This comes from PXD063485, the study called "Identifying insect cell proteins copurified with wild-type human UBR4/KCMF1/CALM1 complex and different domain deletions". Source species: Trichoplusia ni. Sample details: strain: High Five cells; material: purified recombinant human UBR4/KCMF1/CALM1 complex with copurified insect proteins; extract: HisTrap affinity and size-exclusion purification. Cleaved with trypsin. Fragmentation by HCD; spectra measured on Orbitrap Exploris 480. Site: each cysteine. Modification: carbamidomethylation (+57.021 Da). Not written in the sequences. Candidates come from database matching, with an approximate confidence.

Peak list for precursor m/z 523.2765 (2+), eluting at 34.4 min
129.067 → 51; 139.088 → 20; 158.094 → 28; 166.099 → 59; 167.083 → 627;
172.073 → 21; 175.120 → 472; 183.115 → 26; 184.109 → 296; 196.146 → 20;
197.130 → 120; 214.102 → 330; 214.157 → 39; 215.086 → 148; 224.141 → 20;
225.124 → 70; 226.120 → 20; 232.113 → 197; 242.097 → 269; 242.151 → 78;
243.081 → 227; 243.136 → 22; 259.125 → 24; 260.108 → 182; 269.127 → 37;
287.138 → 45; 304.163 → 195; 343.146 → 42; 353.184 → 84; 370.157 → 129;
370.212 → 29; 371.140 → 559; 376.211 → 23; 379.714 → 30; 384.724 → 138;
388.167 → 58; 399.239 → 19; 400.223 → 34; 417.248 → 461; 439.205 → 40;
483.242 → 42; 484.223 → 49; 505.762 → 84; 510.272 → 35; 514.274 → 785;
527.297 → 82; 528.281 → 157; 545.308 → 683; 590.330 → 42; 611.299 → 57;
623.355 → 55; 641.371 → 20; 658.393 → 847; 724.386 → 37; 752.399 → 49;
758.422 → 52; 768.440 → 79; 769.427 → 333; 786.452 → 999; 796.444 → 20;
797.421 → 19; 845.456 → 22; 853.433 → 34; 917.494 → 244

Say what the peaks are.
{"y1-NH3": 158.094, "y1": 175.120, "internal-QL-CO": 214.157, "internal-LE-H2O": 225.124, "a2": 232.113, "b2-H2O": 242.097, "internal-QL": 242.151, "b2-NH3": 243.081, "internal-LE": 243.136, "b2": 260.108, "y2-NH3": 287.138, "y2": 304.163, "b3-H2O": 370.157, "internal-QLQ": 370.212, "b3-NH3": 371.140, "y6-H2O^2": 384.724, "b3": 388.167, "y3-H2O": 399.239, "y3-NH3": 400.223, "y3": 417.248, "b4-H2O": 483.242, "b4-NH3": 484.223, "p-H2O^2": 514.274, "y4-H2O": 527.297, "y4-NH3": 528.281, "y4": 545.308, "b5-H2O": 611.299, "y5-NH3": 641.371, "y5": 658.393, "b6-H2O": 724.386, "y6-H2O": 768.440, "y6-NH3": 769.427, "y6": 786.452, "b7-H2O": 853.433, "y7": 917.494}

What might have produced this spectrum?
QMQLQLER
P(correct): 99%

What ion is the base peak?
The ion observed at m/z 786.452 is y6. It represents the last 6 residues (QLQLER), charge 1+.

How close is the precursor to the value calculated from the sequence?
The m/z should be 523.2766 in theory, so the error is -0.2 ppm.

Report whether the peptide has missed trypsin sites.
Missed sites: 0.